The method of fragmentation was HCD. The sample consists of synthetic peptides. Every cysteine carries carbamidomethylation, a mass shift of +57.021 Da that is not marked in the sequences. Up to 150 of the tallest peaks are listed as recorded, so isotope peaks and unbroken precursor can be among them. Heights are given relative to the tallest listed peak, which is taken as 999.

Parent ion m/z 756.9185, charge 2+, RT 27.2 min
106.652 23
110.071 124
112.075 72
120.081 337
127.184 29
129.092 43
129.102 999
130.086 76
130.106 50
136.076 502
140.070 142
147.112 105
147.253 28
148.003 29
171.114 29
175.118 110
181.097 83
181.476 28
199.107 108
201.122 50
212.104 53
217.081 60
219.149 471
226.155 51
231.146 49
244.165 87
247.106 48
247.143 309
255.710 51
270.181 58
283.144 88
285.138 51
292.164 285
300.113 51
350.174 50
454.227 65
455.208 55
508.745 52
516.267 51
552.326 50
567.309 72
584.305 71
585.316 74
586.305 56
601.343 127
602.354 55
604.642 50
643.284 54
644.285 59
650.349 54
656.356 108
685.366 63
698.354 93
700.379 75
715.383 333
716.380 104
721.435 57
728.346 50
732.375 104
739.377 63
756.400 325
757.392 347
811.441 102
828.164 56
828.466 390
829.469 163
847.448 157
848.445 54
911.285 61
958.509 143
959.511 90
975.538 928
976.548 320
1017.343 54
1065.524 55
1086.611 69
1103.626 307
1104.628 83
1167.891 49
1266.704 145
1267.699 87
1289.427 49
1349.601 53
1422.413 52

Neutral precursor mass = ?
Take the m/z, subtract 1.00728, multiply what remains by 2, and you get 1511.822 Da.

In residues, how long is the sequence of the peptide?
It has 12 residues.

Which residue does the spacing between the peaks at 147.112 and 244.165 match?
That is a gap of 97.053, so it matches proline (P) (residue mass 97.053).

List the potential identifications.
  VFYKFLNSNRPK, 99%

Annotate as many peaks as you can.
120.081 (imm(F)) | 129.102 (y1-H2O) | 130.086 (y1-NH3) | 130.106 (y1-H2O M+1) | 136.076 (imm(Y)) | 147.112 (y1) | 219.149 (a2) | 226.155 (y2-H2O) | 244.165 (y2) | 247.143 (b2) | 292.164 (YK internal) | 552.326 (y9++) | 584.305 (y5-NH3) | 601.343 (y5) | 685.366 (b5) | 698.354 (y6-NH3) | 715.383 (y6) | 716.380 (y6 M+1) | 811.441 (y7-NH3) | 828.466 (y7) | 829.469 (y7 M+1) | 958.509 (y8-NH3) | 959.511 (y8-NH3 M+1) | 975.538 (y8) | 976.548 (y8 M+1) | 1086.611 (y9-NH3) | 1103.626 (y9) | 1104.628 (y9 M+1) | 1266.704 (y10) | 1267.699 (y10 M+1)

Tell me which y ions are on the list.
y1, y2, y5, y6, y7, y8, y9 and y10.

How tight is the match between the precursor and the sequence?
Calculated m/z 756.9197 implies an error of -1.6 ppm.

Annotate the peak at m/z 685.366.
Peak m/z 685.366 -> b5: the first 5 residues (VFYKF), charge 1+.